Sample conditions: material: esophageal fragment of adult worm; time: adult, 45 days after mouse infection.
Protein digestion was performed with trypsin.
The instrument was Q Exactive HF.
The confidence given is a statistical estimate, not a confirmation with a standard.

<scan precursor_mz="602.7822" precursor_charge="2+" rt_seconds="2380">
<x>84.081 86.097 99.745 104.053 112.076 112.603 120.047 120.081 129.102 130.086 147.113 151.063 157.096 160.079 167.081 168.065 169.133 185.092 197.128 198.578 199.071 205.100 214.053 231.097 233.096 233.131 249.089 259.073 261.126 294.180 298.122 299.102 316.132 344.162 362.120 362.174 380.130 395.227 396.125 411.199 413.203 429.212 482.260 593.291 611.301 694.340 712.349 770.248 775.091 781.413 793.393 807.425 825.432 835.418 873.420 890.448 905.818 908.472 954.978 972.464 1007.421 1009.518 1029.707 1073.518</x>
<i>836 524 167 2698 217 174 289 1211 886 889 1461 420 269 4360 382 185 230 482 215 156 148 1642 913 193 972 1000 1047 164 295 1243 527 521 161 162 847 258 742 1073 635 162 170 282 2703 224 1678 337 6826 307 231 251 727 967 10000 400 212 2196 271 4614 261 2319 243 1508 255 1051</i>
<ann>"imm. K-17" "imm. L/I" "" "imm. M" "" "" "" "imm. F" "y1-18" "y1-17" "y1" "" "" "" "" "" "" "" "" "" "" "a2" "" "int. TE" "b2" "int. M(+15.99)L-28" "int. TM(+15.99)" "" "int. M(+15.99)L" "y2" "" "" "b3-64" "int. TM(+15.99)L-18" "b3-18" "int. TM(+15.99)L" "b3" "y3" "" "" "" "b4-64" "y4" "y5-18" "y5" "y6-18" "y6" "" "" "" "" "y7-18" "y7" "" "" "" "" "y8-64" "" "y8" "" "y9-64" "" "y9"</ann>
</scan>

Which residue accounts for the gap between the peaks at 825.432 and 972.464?
The distance between the peaks is 147.032, which fits the residue mass of methionine (M) with oxidation, 147.035.

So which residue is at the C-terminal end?
K (lysine).

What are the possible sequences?
MTM(+15.99)LTESTFK
Est. probability: 99%

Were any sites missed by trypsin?
Missed sites: 0.

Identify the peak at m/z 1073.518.
The annotation at m/z 1073.518 is y9, which stands for the last 9 residues (TMLTESTFK), charge 1+.

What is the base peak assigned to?
For m/z 825.432, the assignment is y7: the last 7 residues (LTESTFK), charge 1+.